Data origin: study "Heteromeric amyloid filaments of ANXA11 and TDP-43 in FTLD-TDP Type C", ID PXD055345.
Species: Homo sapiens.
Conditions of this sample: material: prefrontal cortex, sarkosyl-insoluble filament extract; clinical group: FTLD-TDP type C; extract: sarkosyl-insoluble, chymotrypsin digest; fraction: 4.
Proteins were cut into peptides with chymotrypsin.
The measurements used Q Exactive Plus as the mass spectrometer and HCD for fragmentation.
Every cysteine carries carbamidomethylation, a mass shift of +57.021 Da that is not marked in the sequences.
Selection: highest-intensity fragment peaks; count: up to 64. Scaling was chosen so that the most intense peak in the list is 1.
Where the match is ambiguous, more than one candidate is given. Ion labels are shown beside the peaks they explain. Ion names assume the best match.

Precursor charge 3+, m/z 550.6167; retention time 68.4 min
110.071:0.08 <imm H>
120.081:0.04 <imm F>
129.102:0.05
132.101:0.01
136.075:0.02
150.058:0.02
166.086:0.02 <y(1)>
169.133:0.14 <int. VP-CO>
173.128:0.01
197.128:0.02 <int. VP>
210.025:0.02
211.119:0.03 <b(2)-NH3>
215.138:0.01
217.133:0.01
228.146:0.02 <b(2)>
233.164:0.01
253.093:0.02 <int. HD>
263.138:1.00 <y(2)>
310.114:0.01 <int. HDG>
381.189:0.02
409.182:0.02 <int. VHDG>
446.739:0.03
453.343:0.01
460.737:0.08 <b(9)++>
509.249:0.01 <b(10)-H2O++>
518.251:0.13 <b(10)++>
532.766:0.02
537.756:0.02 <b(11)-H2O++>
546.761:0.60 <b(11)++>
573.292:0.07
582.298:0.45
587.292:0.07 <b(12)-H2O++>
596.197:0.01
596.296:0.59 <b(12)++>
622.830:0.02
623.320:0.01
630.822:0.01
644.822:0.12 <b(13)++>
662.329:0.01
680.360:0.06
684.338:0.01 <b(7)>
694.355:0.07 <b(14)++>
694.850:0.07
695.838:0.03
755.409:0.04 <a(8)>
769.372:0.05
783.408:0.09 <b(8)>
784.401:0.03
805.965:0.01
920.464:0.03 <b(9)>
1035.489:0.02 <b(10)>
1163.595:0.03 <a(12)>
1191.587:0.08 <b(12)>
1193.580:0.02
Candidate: ARPQGSSVHDGVPVPF
Estimated confidence: 0.99
Formula: C73H112N22O22
Calculated monoisotopic mass: 1648.8322 Da
Precursor error: -2.4 ppm
From protein: AP-3 complex subunit delta-1 (AP3D1, O14617)
Residues: 977-992
Neutral mass: 1648.828 Da
Residues the ladder does not order: A1-R2, P3-S7